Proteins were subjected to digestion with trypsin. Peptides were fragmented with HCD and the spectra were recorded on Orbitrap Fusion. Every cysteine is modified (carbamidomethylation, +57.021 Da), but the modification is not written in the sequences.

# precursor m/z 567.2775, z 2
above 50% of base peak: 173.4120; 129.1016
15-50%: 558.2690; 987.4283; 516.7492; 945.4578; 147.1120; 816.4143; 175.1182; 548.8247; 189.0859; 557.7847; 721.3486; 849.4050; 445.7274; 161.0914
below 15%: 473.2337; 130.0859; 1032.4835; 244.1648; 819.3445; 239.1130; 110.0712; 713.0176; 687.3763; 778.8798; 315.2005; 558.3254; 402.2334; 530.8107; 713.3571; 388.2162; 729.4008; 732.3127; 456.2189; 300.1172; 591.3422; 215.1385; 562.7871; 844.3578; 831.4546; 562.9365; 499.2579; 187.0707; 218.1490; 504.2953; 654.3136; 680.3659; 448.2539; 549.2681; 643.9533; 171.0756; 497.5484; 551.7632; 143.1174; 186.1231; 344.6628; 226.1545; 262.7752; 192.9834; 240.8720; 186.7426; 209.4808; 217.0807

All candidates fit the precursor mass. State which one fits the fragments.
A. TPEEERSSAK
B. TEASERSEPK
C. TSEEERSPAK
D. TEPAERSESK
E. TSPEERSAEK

Candidate C, TSEEERSPAK. b and y ions matched: 5 for A, 5 for B, 14 for C, 4 for D and 7 for E.

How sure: near certain
Peak assignments: {"129.1016": "y1-H2O+", "130.0859": "y1-NH3+", "147.1120": "y1+", "161.0914": "a2+", "171.0756": "b2-H2O+", "189.0859": "b2+", "218.1490": "y2+", "300.1172": "b3-H2O+", "315.2005": "y3+", "402.2334": "y4+", "473.2337": "y8++", "516.7492": "y9++", "558.2690": "p-H2O++", "687.3763": "y6+", "732.3127": "b6+", "816.4143": "y7+", "819.3445": "b7+", "945.4578": "y8+", "987.4283": "b9+", "1032.4835": "y9+"}